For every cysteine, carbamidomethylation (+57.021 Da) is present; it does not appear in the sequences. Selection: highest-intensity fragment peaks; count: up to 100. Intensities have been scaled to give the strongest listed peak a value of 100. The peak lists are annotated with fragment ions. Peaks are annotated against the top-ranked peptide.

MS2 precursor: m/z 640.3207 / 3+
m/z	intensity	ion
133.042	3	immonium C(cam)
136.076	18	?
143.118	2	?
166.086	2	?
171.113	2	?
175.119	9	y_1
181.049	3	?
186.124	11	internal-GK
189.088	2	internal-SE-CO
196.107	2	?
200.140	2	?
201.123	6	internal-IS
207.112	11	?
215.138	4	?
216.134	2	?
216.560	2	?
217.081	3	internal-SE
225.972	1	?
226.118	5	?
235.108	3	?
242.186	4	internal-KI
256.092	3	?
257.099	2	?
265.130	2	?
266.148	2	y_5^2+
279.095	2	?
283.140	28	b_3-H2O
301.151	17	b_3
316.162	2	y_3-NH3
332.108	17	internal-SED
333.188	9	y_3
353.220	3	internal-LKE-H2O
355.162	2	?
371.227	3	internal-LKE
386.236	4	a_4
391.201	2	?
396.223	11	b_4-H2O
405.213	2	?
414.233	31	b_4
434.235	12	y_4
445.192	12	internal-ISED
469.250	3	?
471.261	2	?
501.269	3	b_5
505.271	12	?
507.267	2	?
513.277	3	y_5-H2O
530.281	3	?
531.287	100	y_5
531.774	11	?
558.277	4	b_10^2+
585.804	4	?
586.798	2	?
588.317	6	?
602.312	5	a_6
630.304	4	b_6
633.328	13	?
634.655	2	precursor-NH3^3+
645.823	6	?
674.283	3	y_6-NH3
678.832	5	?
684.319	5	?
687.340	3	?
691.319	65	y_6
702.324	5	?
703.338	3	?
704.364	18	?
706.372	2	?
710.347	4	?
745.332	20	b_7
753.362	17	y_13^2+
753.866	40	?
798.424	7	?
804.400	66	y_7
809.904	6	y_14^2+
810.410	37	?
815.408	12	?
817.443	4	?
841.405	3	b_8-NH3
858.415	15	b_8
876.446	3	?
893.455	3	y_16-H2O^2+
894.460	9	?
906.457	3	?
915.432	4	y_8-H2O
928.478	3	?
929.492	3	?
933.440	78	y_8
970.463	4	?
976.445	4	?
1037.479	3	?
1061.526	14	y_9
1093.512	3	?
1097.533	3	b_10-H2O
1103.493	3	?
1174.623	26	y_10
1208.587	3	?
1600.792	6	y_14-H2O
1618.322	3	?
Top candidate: DGKISEDLKELCPTGTR - very strong
Chemical formula: C79H135N23O30S; Calculated mass: 1917.9466 Da; Intensity explained: 66%; Protein: Phosphoketolase (SMACR_06396, A0A8S8ZI62); Species: Sordaria macrospora; Observed mass: 1917.940 Da; Residues whose order the peaks leave open: D1-K3, G15-T16

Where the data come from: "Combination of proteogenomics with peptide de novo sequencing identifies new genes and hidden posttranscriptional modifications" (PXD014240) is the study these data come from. Source organism: Sordaria macrospora. Recorded for this sample: strain: R19027 (wild type); genotype: wild type; genome: PRJNA391581; material: mycelium; time: 7 days; medium: BMM liquid medium; method: trypsin digestion, pH 8. The enzyme used for digestion was trypsin.